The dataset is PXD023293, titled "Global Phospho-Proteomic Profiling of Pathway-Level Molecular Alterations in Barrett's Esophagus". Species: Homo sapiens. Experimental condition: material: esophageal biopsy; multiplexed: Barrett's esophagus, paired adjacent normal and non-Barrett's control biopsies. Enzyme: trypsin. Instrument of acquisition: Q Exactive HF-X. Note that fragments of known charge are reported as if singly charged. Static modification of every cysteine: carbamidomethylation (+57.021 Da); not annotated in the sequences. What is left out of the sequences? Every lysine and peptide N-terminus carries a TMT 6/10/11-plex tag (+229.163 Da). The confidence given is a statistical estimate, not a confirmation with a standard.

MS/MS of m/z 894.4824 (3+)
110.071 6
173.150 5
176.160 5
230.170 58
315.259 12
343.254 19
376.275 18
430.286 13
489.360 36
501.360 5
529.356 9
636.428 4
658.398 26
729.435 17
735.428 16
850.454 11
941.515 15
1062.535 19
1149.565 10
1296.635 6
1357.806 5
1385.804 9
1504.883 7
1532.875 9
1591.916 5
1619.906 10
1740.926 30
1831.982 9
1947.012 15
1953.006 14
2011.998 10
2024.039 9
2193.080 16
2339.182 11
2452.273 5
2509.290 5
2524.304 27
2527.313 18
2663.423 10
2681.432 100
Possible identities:
1. LSVEAPDSKFSPDDMDLK, 99%
Mods: only the fixed ones
Monoisotopic mass: 2680.4238 Da
Bond coverage: 13 of 17
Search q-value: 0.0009
Peak identities: 2681.432 p, 230.170 cleaved tag, 489.360 y2, 1740.926 y11, 658.398 b4, 1062.535 y7, 343.254 b1, 376.275 y1, 729.435 b5, 2193.080 b16, 735.428 y4, 1947.012 b14, 941.515 b7, 1953.006 y13, 430.286 b2, 315.259 a1, 2339.182 y17, 850.454 y5, 1619.906 b11, 1149.565 y8, 1532.875 b10, 529.356 b3, 2024.039 y14, 1831.982 b13, 1385.804 b9, 1504.883 a10, 1296.635 y9, 1357.806 a9, 1591.916 a11, 501.360 a3